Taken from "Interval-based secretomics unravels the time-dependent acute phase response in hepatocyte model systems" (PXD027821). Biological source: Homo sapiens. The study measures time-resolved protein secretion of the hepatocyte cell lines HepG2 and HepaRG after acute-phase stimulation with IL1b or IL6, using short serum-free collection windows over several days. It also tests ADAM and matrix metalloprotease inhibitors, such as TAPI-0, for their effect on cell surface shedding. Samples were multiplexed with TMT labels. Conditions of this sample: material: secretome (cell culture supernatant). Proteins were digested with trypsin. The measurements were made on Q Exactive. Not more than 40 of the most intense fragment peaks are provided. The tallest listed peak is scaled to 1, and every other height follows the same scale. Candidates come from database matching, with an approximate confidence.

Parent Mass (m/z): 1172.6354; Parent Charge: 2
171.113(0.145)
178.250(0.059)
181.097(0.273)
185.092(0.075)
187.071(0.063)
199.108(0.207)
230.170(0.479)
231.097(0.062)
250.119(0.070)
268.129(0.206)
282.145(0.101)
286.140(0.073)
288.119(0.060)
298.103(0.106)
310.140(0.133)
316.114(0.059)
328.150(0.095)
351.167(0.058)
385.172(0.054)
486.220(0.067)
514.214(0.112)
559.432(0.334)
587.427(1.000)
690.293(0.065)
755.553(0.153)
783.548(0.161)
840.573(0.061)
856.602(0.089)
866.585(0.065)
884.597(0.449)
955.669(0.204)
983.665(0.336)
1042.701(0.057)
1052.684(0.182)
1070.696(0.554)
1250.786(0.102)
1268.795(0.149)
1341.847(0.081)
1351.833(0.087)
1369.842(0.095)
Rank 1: (tmt)-K(tmt)PVTVSPTTPTSPTEGEAS - 0.90
Formula: C96[13C]8H172N22[15N]2O36
Monoisotopic mass: 2343.2575 Da
Error: -0.5 ppm
Bonds covered: 8 of 18
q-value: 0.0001
From protein: Cytoplasmic dynein 1 light intermediate chain 1 (DYNC1LI1, Q9Y6G9)
Organism: Homo sapiens
Residues whose order the peaks leave open: P2-V3, P7-T8, P10-S12, P13-S19
Fragment assignments:
m/z 587.427: b1
m/z 1070.696: b6
m/z 230.170: cleaved tag
m/z 884.597: b4
m/z 983.665: b5
m/z 559.432: a1
m/z 181.097: int PT-H2O
m/z 199.108: int PT
m/z 268.129: int SPT-H2O
m/z 955.669: a5
m/z 1052.684: b6-H2O
m/z 783.548: b3
m/z 755.553: a3
m/z 1268.795: b8
m/z 171.113: int PT-CO
m/z 310.140: int PTE-H2O
m/z 514.214: int PTEGE
m/z 298.103: int EGE-H2O
m/z 1250.786: b8-H2O
m/z 328.150: int PTE
m/z 1369.842: b9
m/z 856.602: a4
m/z 1351.833: b9-H2O
m/z 1341.847: a9
m/z 185.092: int SP
m/z 286.140: int SPT
m/z 866.585: b4-H2O
m/z 690.293: y7
m/z 187.071: int EG
m/z 231.097: int TE
m/z 288.119: y3-H2O
m/z 316.114: int EGE
m/z 1042.701: a6
m/z 385.172: int PTEG